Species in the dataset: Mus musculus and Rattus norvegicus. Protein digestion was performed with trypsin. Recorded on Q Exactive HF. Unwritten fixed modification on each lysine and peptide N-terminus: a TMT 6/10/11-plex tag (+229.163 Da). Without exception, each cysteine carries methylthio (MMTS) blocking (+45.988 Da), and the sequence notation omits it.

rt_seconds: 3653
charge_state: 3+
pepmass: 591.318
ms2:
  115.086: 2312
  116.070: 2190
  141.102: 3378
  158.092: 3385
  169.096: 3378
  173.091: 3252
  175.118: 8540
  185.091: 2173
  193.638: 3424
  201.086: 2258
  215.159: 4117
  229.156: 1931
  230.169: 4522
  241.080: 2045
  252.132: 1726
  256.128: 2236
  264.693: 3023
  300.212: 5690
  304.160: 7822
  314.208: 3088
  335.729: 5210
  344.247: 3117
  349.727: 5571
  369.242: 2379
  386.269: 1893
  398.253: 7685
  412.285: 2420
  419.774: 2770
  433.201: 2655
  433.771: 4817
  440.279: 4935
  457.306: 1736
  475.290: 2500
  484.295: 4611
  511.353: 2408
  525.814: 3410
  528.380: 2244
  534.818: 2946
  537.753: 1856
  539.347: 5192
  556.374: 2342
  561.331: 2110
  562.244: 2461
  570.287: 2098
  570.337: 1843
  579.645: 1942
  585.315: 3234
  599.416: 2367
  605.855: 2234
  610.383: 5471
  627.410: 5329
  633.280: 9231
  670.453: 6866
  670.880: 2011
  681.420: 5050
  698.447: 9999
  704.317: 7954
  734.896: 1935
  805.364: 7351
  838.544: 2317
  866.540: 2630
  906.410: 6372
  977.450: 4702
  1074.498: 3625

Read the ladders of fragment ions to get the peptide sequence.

Taking the precursor at m/z 591.318 with its charge of 3+, we get a neutral mass of 1770.932 Da.

Beginning at water plus a proton (19.018), read the y ions from the C-terminus:
y1 175.118: +156.100 = R
y2 304.160: +129.042 = E
y3 433.201: +129.041 = E
y4 562.244: +129.043 = E
y5 633.280: +71.036 = A
y6 704.317: +71.037 = A
y7 805.364: +101.047 = T
y8 906.410: +101.046 = T
y9 977.450: +71.040 = A
y10 1074.498: +97.048 = P
Remainder from the last y ion to MH+: 697.44 = a gap, not read here

For the b series, read from the N-terminus and start from a proton (1.007):
b1 386.269: +385.262 = R with the terminal +229.16
b2 457.306: +71.037 = A
b3 556.374: +99.068 = V
b4 627.410: +71.036 = A
b5 698.447: +71.037 = A
b7 866.540: +168.093 = a gap (could be A + P, in either order)

RAVAAPATTAAEEER is the matched peptide, and its calculated mass is 1770.943 Da.

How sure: 99%
Explained peaks: b5 (698.447); y5 (633.280); y1 (175.118); y6 (704.317); y2 (304.160); b6 2+ (398.253); y7 (805.364); a5 (670.453); y8 (906.410); b5 2+ (349.727); b4-NH3 (610.383); b4 (627.410); b3-NH3 (539.347); b5-NH3 (681.420); b2-NH3 (440.279); b7 2+ (433.771); y9 (977.450); b8 2+ (484.295); tag ion (230.169); y10 (1074.498); b1 2+ (193.638); b9-H2O 2+ (525.814); y1-NH3 (158.092); int. AP-CO (141.102); int. AP (169.096); int. AT (173.091); p-H2O 3+ (585.315); b4 2+ (314.208); b9 2+ (534.818); y3 (433.201); b7 (866.540); b8-H2O 2+ (475.290); y4 (562.244); a4 (599.416); b3 (556.374); a7 (838.544); int. AE (201.086); a3 (528.380); b11 2+ (605.855); b10-H2O 2+ (561.331); b13 2+ (734.896); b2 2+ (229.156); b1 (386.269); y10 2+ (537.753); b10 2+ (570.337); b2 (457.306)